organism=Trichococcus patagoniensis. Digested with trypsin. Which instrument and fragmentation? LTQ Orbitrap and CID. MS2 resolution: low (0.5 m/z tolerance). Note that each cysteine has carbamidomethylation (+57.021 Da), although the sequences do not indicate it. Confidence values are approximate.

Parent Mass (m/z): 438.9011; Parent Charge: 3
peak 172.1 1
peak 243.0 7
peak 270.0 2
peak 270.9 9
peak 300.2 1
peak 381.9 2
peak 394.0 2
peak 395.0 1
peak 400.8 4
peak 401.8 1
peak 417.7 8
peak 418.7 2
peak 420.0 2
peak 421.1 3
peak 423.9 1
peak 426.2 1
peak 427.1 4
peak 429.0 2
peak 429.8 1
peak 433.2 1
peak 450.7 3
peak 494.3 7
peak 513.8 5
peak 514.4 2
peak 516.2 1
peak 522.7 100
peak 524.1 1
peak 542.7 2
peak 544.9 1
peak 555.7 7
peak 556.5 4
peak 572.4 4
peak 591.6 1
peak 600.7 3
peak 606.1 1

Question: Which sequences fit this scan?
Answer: {"GGGVGSNGSTLRPR": "confident, 99%"}

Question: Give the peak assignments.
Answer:
- 270.9: b4+
- 450.7: y8++
- 494.3: y9++
- 522.7: y10++ or b12++
- 572.4: y11++
- 600.7: y12++